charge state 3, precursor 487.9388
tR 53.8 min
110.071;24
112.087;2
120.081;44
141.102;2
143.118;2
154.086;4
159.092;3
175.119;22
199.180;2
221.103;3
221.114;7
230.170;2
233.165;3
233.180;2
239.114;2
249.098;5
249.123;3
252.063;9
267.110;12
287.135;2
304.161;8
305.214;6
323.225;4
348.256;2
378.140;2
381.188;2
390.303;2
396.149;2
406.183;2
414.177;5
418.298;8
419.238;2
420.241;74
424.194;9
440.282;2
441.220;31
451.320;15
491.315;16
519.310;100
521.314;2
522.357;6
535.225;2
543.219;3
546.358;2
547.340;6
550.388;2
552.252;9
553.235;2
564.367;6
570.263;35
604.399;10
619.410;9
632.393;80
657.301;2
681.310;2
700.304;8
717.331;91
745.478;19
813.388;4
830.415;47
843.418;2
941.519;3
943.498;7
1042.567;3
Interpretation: [TMTpro]-DVLLFEHER [99%]
Molecular formula: C60[13C]7H105N15[15N]2O19; Calculated mass: 1460.7948 Da; Matched intensity: 86%; Cleavages seen: 8 of 8; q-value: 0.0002; From protein: Transmembrane protein 223 (Tmem223, D4AC93); Residues: 33-41; Species: Rattus norvegicus; Measured neutral mass: 1460.795 Da
Annotated peaks: {"110.071": "Imm-H", "112.087": "Imm-R-NH3", "120.081": "Imm-F", "175.119": "y1", "221.114": "y3++", "239.114": "internal-EH-CO", "249.098": "internal-EH-H2O", "267.110": "internal-EH", "287.135": "y2-NH3", "304.161": "y2", "305.214": "cleaved tag", "378.140": "internal-EHE-H2O", "396.149": "internal-EHE", "414.177": "internal-FEH", "420.241": "b1", "424.194": "y3-NH3", "441.220": "y3", "491.315": "a2", "519.310": "b2", "543.219": "internal-FEHE", "552.252": "y4-H2O", "553.235": "y4-NH3", "570.263": "y4", "604.399": "a3", "632.393": "b3", "700.304": "y5-NH3", "717.331": "y5", "745.478": "b4", "813.388": "y6-NH3", "830.415": "y6", "943.498": "y7", "1042.567": "y8"}

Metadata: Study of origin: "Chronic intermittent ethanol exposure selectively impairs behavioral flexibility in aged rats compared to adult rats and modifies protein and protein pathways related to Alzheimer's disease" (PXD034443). The material is from Rattus norvegicus. Sample conditions: material: hippocampus; time: aged (70 weeks old at start); tmt mix: ethanol gavage and water gavage rats; fraction: 20. Protease: trypsin. MS/MS acquired on Q Exactive HF.